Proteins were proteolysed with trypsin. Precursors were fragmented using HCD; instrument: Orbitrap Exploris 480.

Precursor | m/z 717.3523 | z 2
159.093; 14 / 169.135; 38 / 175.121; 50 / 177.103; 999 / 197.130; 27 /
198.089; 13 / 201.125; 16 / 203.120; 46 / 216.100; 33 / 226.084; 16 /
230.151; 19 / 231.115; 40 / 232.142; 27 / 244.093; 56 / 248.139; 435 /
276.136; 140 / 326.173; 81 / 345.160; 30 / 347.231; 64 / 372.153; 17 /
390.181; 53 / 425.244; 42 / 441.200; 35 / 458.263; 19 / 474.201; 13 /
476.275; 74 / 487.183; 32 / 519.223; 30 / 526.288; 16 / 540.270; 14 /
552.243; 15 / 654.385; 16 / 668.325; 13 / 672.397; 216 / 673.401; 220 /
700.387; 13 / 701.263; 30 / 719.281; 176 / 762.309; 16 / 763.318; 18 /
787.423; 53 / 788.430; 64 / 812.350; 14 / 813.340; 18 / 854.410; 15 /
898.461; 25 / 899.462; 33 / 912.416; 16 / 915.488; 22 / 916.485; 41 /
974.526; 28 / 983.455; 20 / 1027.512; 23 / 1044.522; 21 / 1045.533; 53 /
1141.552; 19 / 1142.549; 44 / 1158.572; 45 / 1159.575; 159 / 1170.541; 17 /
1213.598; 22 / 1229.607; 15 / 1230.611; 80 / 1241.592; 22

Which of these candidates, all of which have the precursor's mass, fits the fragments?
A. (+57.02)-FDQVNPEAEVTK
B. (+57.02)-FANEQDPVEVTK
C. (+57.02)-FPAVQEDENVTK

B fits best. The b and y ion matches total 3 for A, 12 for B and 2 for C.

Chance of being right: 90%
Assignments: int. PV-CO at 169.135, a1 at 177.103, int. PV at 197.130, int. VT at 201.125, int. NE-CO at 216.100, int. NE-H2O at 226.084, y2-H2O at 230.151, int. NE at 244.093, a2 at 248.139, b2 at 276.136, int. PVE at 326.173, y3 at 347.231, int. NEQ at 372.153, b3 at 390.181, int. PVEV at 425.244, int. DPVE at 441.200, y4-H2O at 458.263, y4 at 476.275, int. NEQD at 487.183, b4 at 519.223, int. PVEVT at 526.288, y6-H2O at 654.385, y6 at 672.397, b6 at 762.309, y7 at 787.423, y8-NH3 at 898.461, y8 at 915.488, y9 at 1044.522, y10-NH3 at 1141.552, y10 at 1158.572, y11 at 1229.607